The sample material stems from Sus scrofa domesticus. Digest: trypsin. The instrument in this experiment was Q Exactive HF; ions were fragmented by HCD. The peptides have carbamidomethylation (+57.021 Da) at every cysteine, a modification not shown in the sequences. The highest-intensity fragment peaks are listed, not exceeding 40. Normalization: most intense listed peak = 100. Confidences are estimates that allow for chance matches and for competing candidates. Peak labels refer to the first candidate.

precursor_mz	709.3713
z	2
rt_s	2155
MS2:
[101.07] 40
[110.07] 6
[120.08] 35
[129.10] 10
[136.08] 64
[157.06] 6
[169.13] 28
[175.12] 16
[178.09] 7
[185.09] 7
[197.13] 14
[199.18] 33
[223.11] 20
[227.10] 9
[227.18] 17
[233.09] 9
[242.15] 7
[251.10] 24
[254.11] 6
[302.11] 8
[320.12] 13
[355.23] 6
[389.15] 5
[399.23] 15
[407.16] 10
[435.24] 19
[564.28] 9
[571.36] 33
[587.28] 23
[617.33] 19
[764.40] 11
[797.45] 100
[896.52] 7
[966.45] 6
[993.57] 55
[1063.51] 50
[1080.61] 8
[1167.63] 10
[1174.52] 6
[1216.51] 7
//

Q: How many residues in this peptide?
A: The peptide is 13 residues long.

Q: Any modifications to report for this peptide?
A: Modifications to report: none.

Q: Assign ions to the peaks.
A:
y1+ 175.12
y5+ 571.36
y7+ 797.45
y7++ 399.23
y8+ 896.52
y9+ 993.57
y10+ 1080.61
y11+ 1167.63
b2+ 251.10
b2-H2O+ 233.09
b3-H2O+ 320.12
b4-H2O+ 407.16
a2+ 223.11
internal-PV-CO 169.13
internal-SP 185.09
internal-PV 197.13
internal-PE 227.10
imm Y 136.08

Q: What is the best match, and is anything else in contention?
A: YSSSPVPEPLVSR
Posterior probability: 99%

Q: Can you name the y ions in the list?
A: y1, y5, y7, y8, y9, y10 and y11.